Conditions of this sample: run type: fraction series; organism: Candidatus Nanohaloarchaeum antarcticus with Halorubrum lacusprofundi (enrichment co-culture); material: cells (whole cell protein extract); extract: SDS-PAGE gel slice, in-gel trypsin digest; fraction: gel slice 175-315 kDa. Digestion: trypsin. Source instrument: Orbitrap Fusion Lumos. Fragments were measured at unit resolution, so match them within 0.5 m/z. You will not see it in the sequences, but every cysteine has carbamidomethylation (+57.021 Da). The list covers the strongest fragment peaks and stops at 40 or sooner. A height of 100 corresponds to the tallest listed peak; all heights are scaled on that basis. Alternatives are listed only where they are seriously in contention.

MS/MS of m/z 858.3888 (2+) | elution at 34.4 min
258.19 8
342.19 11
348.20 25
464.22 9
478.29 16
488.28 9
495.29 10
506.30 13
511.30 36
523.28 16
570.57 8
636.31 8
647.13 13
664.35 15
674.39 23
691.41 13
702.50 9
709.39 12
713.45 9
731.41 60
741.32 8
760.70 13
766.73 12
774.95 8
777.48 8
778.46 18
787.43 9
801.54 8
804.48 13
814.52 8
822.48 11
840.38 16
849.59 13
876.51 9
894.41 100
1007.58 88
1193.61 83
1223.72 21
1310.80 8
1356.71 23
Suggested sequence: TGSNYWLYGYYGSGK (firm, 99%)
Modifications: none
Formula: C81H106N18O24
Theoretical neutral mass: 1714.7627 Da
Cleavages seen: 8 of 14
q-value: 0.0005
Precursor neutral mass: 1714.763 Da
Stretches of unproven order: T1-N4, G12-K15
Peaks accounted for: y4 = 348.20; y5 +Y = 511.30; y6 +Y = 674.39; y7 +G = 731.41; y8 +Y = 894.41; y9 +L = 1007.58; y10 +W = 1193.61; y11 +Y = 1356.71; b5 = 523.28; b6 +W = 709.39; b7 +L = 822.48; y8-18 = 876.51; b4-18 = 342.19; b5-17 = 506.30; b6-18 = 691.41; b7-18 = 804.48; a5 = 495.29; precursor-18(2+) = 849.59